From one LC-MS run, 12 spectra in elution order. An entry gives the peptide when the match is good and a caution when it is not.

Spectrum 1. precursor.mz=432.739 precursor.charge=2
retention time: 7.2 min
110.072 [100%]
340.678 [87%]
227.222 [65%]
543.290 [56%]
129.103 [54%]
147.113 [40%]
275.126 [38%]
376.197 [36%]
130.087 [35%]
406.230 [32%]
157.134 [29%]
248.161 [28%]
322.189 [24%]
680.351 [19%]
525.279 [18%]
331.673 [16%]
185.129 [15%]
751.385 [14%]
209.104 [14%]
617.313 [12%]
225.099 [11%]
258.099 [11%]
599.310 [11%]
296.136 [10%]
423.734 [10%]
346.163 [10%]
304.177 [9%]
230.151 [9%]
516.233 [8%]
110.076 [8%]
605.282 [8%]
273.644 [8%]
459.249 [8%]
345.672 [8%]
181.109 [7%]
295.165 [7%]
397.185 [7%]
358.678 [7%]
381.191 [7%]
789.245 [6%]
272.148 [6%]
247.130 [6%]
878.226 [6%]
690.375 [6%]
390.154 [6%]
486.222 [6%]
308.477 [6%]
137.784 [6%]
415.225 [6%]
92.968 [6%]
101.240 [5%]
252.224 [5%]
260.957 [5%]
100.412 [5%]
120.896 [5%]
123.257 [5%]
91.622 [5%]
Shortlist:
1. LAHHSATK (99%)
Mods: none
Calculated monoisotopic mass: 863.4613 Da
Annotated peaks: {"110.07": "immonium H", "340.68": "y6^2+", "543.29": "y5", "129.10": "y1-H2O", "147.11": "y1", "275.13": "int HH", "376.20": "y7^2+", "130.09": "y1-NH3", "406.23": "y4", "157.13": "a2", "248.16": "y2", "322.19": "b3", "680.35": "y6", "525.28": "y5-H2O", "331.67": "y6-H2O^2+", "185.13": "b2", "751.39": "y7", "209.10": "int AH", "617.31": "b6", "225.10": "int HS", "599.31": "b6-H2O", "296.14": "int HSA", "423.73": "precursor-H2O^2+", "346.16": "int AHH", "304.18": "b3-H2O", "230.15": "y2-H2O", "273.64": "b5^2+", "459.25": "b4", "181.11": "int AH-CO", "397.19": "int HSAT", "272.15": "y5^2+", "247.13": "int HH-CO"}

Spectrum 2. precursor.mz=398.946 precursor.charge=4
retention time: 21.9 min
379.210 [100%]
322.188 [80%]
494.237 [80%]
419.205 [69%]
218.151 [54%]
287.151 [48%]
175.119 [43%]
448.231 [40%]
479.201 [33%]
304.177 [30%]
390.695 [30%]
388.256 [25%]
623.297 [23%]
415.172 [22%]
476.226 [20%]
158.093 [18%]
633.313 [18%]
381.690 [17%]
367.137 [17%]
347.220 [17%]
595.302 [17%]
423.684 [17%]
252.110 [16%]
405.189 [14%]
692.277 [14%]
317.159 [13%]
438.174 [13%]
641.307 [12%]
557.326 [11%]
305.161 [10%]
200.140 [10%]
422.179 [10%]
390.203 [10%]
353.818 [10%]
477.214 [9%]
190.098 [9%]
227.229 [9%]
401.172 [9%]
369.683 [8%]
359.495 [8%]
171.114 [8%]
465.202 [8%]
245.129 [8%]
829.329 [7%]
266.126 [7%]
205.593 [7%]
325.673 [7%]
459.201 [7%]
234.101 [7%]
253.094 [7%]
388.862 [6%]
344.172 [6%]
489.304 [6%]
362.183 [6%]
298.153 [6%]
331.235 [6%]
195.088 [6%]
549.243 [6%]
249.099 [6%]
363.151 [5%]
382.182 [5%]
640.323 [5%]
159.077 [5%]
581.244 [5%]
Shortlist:
1. GGHDAGS(-h2o)QHQFTGIAK (85%)
Mods: dehydration on S7
Calculated monoisotopic mass: 1591.7492 Da
Annotated peaks: {"218.15": "y2", "479.20": "b10^2+", "388.26": "y4", "415.17": "b9^2+", "367.14": "b4", "252.11": "b3", "692.28": "b8", "438.17": "b5", "200.14": "y2-H2O", "829.33": "b9", "234.10": "b3-H2O", "489.30": "y5", "331.24": "y3"}

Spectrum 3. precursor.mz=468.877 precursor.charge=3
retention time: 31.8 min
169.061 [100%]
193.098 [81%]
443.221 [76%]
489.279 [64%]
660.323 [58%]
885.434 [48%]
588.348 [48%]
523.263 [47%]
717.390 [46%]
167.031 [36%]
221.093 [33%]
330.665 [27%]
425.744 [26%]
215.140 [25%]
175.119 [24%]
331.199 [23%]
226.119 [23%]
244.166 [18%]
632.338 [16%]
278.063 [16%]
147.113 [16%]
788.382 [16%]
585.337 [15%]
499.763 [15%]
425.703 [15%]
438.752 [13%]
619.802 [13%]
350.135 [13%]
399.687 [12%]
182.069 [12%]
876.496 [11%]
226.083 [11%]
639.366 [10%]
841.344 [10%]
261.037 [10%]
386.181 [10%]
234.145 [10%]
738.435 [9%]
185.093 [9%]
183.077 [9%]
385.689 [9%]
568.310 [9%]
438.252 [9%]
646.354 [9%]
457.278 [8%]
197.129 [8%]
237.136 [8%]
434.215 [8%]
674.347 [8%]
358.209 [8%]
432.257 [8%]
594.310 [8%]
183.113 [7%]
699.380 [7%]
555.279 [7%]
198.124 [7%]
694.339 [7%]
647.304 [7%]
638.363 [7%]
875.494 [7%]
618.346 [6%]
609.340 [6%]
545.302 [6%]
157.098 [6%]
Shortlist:
1. C[+45.9877]QELPQHGYQR (90%)
Annotated peaks: {"443.22": "y7^2+", "660.32": "y5", "885.43": "y7", "523.26": "y4", "330.67": "y5^2+", "175.12": "y1", "278.06": "b2", "788.38": "y6", "499.76": "y8^2+", "619.80": "y10-NH3^2+", "261.04": "b2-NH3", "386.18": "y6-NH3^2+", "555.28": "y9-H2O^2+"}

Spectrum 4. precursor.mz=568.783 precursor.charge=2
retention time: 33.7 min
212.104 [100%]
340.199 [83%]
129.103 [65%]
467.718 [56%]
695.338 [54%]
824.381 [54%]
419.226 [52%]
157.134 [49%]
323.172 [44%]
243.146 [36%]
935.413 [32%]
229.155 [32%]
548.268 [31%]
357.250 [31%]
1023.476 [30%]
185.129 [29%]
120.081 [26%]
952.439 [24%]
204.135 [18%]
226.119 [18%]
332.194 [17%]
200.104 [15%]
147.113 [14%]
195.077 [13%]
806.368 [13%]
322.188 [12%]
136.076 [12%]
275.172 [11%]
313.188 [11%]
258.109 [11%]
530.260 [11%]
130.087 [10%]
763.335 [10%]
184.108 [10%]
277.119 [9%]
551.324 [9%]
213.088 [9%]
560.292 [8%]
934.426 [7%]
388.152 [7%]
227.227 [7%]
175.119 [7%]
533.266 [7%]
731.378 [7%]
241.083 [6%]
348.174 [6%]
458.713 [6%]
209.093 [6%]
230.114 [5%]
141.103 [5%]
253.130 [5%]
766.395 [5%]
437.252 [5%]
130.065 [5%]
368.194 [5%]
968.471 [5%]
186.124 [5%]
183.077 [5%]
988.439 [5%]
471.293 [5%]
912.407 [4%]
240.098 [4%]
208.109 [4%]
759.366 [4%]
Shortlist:
1. LAQEFQ(deam)SGAGK (99%)
Mods: deamidation on Q6
Calculated monoisotopic mass: 1135.5510 Da
Protein match: Carnitine O-palmitoyltransferase 2, mitochondrial (cpt2, Q5U3U3)
Location: 95-105
Annotated peaks: {"129.10": "y1-H2O", "467.72": "y9-H2O^2+", "695.34": "y7", "824.38": "y8", "419.23": "y5", "157.13": "a2", "935.41": "y9-NH3", "548.27": "y6", "1023.48": "y10", "185.13": "b2", "120.08": "immonium F", "952.44": "y9", "204.14": "y2", "332.19": "y4", "200.10": "int AQ", "147.11": "y1", "806.37": "y8-H2O", "275.17": "y3", "313.19": "b3", "258.11": "int QE", "530.26": "y6-H2O", "130.09": "y1-NH3", "277.12": "int EF", "934.43": "y9-H2O", "348.17": "y7^2+", "230.11": "int QE-CO", "186.12": "y2-H2O", "240.10": "int QE-H2O"}

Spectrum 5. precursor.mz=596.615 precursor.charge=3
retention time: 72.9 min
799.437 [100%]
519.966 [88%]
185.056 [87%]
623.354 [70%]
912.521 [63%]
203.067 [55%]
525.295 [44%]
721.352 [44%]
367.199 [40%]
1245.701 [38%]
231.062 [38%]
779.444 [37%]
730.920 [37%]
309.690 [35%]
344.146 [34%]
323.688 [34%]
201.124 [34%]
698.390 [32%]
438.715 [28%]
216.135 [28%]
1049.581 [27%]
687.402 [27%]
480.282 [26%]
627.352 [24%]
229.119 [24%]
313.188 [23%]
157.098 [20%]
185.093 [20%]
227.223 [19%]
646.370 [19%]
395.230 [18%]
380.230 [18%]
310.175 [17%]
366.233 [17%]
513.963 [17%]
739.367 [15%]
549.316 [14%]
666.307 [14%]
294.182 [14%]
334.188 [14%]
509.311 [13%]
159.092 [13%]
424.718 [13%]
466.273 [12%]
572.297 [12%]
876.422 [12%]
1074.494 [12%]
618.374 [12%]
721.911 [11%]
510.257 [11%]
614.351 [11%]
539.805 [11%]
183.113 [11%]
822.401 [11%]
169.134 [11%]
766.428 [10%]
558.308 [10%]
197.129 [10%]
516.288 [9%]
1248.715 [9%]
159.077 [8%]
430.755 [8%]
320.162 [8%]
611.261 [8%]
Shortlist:
1. IDDIAWDHTPNN(deam)TFK (75%)
2. IDDIAWDHTPN(deam)NTFK (15%)
These differ only in where the modification sits.
Protein match: Piwi-like protein 1 (piwil1, Q8UVX0)
Location: 317-331
Annotated peaks (best match): {"721.35": "y6", "344.15": "b3", "201.12": "a2", "229.12": "b2", "395.23": "y3", "666.31": "y11^2+", "294.18": "y2", "159.09": "immonium W", "1074.49": "y9", "510.26": "y4", "822.40": "y7"}

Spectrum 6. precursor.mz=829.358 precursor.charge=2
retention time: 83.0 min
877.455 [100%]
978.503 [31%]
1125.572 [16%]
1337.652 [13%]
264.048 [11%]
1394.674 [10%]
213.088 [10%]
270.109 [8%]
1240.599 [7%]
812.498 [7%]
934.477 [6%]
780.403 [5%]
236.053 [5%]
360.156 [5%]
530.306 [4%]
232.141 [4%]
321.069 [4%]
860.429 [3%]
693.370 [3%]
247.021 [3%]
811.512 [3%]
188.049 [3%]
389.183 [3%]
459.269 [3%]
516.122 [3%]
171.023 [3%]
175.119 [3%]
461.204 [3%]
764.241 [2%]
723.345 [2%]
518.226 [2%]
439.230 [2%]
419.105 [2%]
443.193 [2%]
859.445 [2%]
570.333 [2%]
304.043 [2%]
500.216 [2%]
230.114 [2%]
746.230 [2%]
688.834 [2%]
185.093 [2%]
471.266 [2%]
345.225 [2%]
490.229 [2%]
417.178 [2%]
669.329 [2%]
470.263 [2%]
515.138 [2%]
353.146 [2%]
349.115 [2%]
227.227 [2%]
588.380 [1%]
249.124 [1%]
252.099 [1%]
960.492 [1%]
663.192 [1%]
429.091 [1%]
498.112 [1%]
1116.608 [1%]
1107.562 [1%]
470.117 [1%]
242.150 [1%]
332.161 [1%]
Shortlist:
1. NC[+45.9877]GPDFTPSYANLGR (90%)
Protein match: Eukaryotic translation initiation factor 4 gamma 1a isoform X1 (eif4g1a, A0A8M3B020)
Location: 693-707
Annotated peaks: {"877.46": "y8", "978.50": "y9", "1125.57": "y10", "1337.65": "y12", "264.05": "b2", "1394.67": "y13", "213.09": "int PD", "270.11": "int GPD", "1240.60": "y11", "780.40": "y7", "236.05": "a2", "360.16": "int PDF", "530.31": "y5", "232.14": "y2", "321.07": "b3", "860.43": "y8-NH3", "693.37": "y6", "247.02": "b2-NH3", "459.27": "y4", "516.12": "b5-NH3", "175.12": "y1", "461.20": "int PDFT", "764.24": "b7-NH3", "439.23": "y8^2+", "419.11": "int C[+45.9877]GPD", "859.45": "y8-H2O", "304.04": "b3-NH3", "688.83": "y13-H2O^2+", "185.09": "int PS", "345.23": "y3", "417.18": "int GPDF", "669.33": "y12^2+", "515.14": "b5-H2O", "249.12": "int FT", "960.49": "y9-H2O", "663.19": "b6-NH3", "1107.56": "y10-H2O"}

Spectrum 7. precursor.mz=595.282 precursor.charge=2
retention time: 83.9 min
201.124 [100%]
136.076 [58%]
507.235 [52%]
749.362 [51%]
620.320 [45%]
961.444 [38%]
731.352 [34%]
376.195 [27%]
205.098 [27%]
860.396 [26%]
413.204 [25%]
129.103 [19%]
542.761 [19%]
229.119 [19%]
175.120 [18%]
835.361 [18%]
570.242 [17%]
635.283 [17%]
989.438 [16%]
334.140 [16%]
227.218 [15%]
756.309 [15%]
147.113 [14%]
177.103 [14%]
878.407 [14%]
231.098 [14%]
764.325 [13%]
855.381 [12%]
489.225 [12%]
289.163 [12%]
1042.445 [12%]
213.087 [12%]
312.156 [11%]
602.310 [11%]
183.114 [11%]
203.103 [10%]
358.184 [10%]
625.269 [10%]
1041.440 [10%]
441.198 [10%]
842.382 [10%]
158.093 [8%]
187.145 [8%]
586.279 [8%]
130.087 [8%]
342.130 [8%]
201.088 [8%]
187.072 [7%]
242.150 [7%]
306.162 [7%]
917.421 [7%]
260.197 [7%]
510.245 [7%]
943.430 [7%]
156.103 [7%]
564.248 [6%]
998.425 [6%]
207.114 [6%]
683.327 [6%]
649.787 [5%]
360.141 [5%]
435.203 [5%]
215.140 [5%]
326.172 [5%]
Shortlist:
1. DIT(-h2o)EEIMSGGR (50%)
2. DITE(-h2o)EIMSGGR (35%)
These differ only in where the modification sits.
Annotated peaks (best match): {"201.12": "a2", "507.24": "y5", "749.36": "y7", "620.32": "y6", "961.44": "y9", "731.35": "y7-H2O", "376.20": "y4", "860.40": "y8-H2O", "413.20": "a4", "229.12": "b2", "175.12": "y1", "570.24": "b5", "878.41": "y8", "489.23": "y5-H2O", "289.16": "y3", "213.09": "int T(-h2o)E", "312.16": "b3", "602.31": "y6-H2O", "358.18": "y4-H2O", "441.20": "b4", "158.09": "y1-NH3", "586.28": "precursor-H2O^2+", "342.13": "int T(-h2o)EE", "943.43": "y9-H2O", "683.33": "b6", "326.17": "int IT(-h2o)E"}

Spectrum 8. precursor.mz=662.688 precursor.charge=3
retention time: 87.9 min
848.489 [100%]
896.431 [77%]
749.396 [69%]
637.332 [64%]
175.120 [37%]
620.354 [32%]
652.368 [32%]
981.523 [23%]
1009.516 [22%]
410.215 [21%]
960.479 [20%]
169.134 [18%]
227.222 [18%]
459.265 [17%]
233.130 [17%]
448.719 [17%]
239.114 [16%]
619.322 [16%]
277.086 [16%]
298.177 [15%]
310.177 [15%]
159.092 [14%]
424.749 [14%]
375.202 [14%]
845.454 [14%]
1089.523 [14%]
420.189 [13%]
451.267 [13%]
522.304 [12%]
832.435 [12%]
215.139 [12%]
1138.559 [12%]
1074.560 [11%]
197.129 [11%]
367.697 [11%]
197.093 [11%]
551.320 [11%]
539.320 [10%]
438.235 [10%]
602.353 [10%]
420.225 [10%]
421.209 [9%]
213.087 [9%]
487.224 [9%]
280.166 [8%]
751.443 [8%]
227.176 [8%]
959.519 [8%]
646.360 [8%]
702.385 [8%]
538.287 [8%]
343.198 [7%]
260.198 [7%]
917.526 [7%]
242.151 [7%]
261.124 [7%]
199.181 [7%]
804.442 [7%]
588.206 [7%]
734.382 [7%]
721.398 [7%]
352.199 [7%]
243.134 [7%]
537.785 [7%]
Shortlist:
1. VN(-nh3)GRPLEM(ox)IEPVTLQYK (70%)
Annotated peaks: {"848.49": "y7", "896.43": "b8", "749.40": "b7", "620.35": "b6", "652.37": "y5", "981.52": "a9", "1009.52": "b9", "410.22": "b4", "169.13": "int PV-CO", "448.72": "b8^2+", "277.09": "int EM(ox)", "298.18": "int PVT", "310.18": "y2", "424.75": "y7^2+", "375.20": "b7^2+", "832.44": "b8-CH4SO", "215.14": "int TL", "1138.56": "b10", "1074.56": "b10-CH4SO", "197.13": "int PV", "197.09": "b2", "551.32": "y4", "539.32": "int PVTLQ", "438.24": "y3", "420.23": "y3-H2O", "421.21": "y3-NH3", "487.22": "int PLEM(ox)", "280.17": "int PVT-H2O", "751.44": "y6", "959.52": "y8-H2O", "702.39": "int PVTLQY", "343.20": "int TLQ", "242.15": "int LQ", "721.40": "a7", "243.13": "int LE"}

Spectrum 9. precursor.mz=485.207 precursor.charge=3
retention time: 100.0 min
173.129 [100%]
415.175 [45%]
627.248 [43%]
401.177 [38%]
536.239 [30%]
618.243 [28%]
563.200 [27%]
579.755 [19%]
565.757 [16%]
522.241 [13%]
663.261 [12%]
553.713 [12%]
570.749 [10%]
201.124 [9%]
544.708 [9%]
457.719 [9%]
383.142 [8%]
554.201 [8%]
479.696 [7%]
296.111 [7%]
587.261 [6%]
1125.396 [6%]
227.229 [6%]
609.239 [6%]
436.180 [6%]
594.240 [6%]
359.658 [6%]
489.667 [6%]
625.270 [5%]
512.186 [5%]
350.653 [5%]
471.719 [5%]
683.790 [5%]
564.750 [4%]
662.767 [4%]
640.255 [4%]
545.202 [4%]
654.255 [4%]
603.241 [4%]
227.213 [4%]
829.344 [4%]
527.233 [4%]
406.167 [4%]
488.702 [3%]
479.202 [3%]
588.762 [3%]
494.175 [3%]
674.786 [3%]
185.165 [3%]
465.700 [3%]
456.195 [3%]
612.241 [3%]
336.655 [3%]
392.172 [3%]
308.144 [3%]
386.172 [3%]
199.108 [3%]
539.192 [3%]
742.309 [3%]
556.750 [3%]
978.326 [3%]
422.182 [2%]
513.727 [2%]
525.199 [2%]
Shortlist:
1. SLFGSIGEIESC(mmts)K with a calcium ion in place of two protons (+37.947 Da) (unlocalised) (40%)
Annotated peaks: {"173.13": "a2", "627.25": "y11^2+", "618.24": "y11-H2O^2+", "553.71": "y10^2+", "201.12": "b2", "544.71": "y10-H2O^2+", "383.14": "y3", "296.11": "y2", "625.27": "y5", "512.19": "y4", "683.79": "y12^2+", "545.20": "y10-NH3^2+", "829.34": "b8", "479.20": "precursor-H2O^3+", "494.18": "y4-H2O", "674.79": "y12-H2O^2+", "456.20": "y12^3+", "525.20": "y9^2+"}

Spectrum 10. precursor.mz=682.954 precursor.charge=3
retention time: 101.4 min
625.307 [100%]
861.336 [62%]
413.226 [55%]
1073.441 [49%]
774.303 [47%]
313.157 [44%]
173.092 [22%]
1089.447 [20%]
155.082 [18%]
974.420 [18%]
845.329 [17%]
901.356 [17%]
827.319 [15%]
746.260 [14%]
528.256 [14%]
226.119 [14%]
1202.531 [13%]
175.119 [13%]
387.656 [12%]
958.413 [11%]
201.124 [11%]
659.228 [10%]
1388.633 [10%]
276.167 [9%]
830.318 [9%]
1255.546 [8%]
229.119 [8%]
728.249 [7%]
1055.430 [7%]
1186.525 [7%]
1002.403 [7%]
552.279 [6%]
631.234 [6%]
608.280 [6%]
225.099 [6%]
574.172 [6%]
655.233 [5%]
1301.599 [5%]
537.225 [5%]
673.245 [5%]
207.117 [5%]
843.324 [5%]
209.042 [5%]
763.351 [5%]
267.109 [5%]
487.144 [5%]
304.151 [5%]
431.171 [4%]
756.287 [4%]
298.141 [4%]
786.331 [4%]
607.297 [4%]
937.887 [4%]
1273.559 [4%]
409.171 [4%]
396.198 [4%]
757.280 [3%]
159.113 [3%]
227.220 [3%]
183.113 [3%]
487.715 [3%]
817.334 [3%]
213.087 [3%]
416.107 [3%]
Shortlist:
1. ATAC[+45.9877]EHSVLDLSC[+45.9877]PDHTR (90%)
Annotated peaks: {"625.31": "y5", "861.34": "y7", "413.23": "y3", "1073.44": "b10", "774.30": "y6", "313.16": "y5^2+", "173.09": "b2", "1089.45": "y9", "155.08": "b2-H2O", "974.42": "y8", "845.33": "b8", "827.32": "b8-H2O", "746.26": "b7", "528.26": "y4", "226.12": "b3-H2O", "1202.53": "y10", "175.12": "y1", "387.66": "y6^2+", "958.41": "b9", "201.12": "int LS", "659.23": "b6", "1388.63": "y12", "276.17": "y2", "1255.55": "b12-H2O", "229.12": "int LD", "728.25": "b7-H2O", "1055.43": "b10-H2O", "1186.53": "b11", "631.23": "a6", "608.28": "y5-NH3", "225.10": "int HS", "1301.60": "y11", "537.23": "b10^2+", "207.12": "y3^2+", "843.32": "y7-H2O", "763.35": "y13^2+", "267.11": "int EH", "487.14": "int AC[+45.9877]EH", "304.15": "y5-H2O^2+", "431.17": "y7^2+", "756.29": "y6-H2O", "607.30": "y5-H2O", "937.89": "y16^2+", "1273.56": "b12", "396.20": "y3-NH3", "757.28": "y6-NH3", "183.11": "int LS-H2O", "487.72": "y8^2+", "817.33": "a8", "213.09": "int PD", "416.11": "int C[+45.9877]EH"}

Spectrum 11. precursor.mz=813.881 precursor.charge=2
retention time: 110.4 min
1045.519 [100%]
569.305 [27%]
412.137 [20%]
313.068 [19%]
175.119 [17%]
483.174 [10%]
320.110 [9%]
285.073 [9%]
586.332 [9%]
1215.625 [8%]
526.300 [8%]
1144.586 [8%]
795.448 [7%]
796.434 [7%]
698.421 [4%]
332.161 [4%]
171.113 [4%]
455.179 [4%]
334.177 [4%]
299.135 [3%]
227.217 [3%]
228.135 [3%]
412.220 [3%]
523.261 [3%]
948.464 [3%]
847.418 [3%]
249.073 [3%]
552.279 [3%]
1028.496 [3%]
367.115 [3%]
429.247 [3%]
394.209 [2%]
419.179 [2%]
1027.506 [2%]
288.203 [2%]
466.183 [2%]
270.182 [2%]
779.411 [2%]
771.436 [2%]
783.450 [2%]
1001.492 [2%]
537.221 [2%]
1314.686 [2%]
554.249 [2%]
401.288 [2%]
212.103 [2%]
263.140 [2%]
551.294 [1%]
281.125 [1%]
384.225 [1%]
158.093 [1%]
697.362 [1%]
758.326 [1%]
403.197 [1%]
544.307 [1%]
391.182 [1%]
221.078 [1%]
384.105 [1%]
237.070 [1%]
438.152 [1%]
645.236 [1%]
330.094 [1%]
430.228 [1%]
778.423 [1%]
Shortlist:
1. YC[+45.9877]VAVPTC[+45.9877]PAELLR (90%)
Annotated peaks: {"1045.52": "y9", "412.14": "b3", "313.07": "b2", "175.12": "y1", "483.17": "b4", "320.11": "int C[+45.9877]VA", "285.07": "a2", "1215.63": "y11", "1144.59": "y10", "698.42": "y6", "171.11": "int VA", "455.18": "a4", "523.26": "y9^2+", "948.46": "y8", "847.42": "y7", "249.07": "int C[+45.9877]V", "1028.50": "y9-NH3", "419.18": "int C[+45.9877]VAV", "1027.51": "y9-H2O", "288.20": "y2", "270.18": "int VAV", "1314.69": "y12", "401.29": "y3", "158.09": "y1-NH3", "221.08": "int C[+45.9877]V-CO", "645.24": "int PTC[+45.9877]PAE"}

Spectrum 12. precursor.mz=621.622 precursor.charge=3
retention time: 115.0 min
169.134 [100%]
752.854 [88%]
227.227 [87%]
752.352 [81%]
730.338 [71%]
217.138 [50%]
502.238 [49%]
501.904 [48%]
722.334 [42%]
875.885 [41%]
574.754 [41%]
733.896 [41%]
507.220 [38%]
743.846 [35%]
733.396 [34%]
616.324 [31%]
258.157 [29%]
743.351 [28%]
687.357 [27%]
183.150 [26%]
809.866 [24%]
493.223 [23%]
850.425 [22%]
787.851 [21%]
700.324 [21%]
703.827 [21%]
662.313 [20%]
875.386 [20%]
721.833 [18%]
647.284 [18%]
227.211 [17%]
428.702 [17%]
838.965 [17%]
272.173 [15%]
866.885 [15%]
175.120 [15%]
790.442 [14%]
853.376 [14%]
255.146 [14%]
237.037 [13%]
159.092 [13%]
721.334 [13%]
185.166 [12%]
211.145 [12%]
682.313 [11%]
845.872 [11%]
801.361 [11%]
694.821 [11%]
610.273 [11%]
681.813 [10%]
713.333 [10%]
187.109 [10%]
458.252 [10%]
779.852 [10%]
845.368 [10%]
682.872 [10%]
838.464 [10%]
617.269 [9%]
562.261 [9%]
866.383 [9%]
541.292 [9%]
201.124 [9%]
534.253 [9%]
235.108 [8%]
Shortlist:
1. LMDPLLYEYAGTWPR and a calcium ion in place of two protons (+37.947 Da), position not fixed by the fragments (90%)
Protein match: Vitellogenin 5 precursor (vtg5, A0A8M1N6R0)
Location: 72-86
Annotated peaks: {"752.85": "y12^2+ isotope", "752.35": "y12^2+", "217.14": "a2", "502.24": "y12^3+ isotope", "501.90": "y12^3+", "743.85": "y12-NH3^2+", "616.32": "y5", "743.35": "y12-H2O^2+", "687.36": "y6", "809.87": "y13^2+", "850.43": "y7", "703.83": "y11^2+", "875.39": "y14^2+", "647.28": "y10^2+", "272.17": "y2", "866.89": "y14-H2O^2+ isotope", "175.12": "y1", "255.15": "y2-NH3", "159.09": "immonium W", "801.36": "y13-NH3^2+", "694.82": "y11-H2O^2+", "458.25": "y3", "866.38": "y14-H2O^2+", "541.29": "y4-H2O"}

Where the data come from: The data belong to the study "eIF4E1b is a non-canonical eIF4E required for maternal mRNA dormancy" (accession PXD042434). Sample organism: Danio rerio. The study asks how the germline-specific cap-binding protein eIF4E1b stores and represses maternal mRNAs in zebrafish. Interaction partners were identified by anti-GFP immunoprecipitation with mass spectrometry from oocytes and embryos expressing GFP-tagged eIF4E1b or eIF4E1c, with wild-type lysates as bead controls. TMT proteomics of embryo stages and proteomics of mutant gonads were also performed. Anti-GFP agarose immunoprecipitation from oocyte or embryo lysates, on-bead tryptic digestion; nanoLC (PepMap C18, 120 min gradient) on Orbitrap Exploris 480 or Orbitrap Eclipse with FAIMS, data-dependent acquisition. Proteins were subjected to digestion with trypsin. Tandem mass spectra were obtained by HCD.